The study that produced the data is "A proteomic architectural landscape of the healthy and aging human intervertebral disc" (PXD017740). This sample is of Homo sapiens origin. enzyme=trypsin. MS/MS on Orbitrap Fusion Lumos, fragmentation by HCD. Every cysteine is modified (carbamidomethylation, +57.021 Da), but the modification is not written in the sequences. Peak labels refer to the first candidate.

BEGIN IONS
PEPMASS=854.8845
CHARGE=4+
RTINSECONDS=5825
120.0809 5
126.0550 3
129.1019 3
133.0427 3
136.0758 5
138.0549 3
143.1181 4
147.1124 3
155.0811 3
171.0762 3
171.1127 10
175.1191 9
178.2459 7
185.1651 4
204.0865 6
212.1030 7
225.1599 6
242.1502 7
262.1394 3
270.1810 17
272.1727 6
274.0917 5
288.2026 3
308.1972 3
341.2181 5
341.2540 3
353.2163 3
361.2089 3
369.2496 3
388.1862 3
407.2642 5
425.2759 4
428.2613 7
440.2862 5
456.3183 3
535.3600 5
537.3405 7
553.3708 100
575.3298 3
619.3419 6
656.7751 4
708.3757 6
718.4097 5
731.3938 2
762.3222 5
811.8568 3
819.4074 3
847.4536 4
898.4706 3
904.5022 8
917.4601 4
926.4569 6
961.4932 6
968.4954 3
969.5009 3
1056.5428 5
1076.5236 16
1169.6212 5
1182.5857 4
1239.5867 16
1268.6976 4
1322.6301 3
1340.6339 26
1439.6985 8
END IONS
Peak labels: immonium F = 120.0809, y1-H2O+ = 129.1019, immonium C(cam) = 133.0427, y1+ = 147.1124, a2+ = 185.1651, y2+ = 262.1394, y3+ = 361.2089, y6+ = 731.3938, y8+ = 917.4601
Ranking:
#1 LVPNPGQEDADRDGVGDVCQDDFDADK[Formyl]VVDK (prob. 35%)
Neutral mass: 3415.509 Da